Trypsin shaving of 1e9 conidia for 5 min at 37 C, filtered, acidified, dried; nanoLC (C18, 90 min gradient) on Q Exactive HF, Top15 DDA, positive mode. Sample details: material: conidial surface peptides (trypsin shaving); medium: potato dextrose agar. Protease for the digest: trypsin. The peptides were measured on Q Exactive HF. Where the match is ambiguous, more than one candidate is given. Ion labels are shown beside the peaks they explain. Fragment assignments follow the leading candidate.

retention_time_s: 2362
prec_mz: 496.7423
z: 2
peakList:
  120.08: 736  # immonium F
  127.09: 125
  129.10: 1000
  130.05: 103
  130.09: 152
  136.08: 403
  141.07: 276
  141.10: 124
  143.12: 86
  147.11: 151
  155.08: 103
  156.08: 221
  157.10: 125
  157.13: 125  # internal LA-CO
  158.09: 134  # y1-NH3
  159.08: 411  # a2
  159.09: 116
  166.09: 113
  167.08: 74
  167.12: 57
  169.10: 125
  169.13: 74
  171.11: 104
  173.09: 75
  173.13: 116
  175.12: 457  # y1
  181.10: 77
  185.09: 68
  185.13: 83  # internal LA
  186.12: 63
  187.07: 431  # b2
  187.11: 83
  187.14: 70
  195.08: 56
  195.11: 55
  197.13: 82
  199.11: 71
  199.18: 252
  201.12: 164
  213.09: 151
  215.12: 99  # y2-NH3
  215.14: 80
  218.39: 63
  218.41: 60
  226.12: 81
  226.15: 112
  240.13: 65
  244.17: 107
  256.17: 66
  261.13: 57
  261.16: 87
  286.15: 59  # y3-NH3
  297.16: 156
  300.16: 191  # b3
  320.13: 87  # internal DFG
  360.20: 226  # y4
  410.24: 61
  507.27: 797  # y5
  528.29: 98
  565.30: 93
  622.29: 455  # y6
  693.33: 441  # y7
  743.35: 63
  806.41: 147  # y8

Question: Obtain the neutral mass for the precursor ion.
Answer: Computed: 991.470 Da. Method: (m/z − 1.00728) × 2.

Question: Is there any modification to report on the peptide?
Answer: No, there is none to report.

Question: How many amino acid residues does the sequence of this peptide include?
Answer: The peptide has 10 residues.

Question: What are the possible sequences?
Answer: GELADFGAGR (99%)

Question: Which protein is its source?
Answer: Allergen Asp f 7 (ALT_5155, A0AAN4TB88, Aspergillus lentulus), residues 250 to 259; the same sequence is also encoded elsewhere (other genes: 3).

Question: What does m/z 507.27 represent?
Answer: That's y5 at m/z 507.27, in other words the last 5 residues (FGAGR), charge 1+.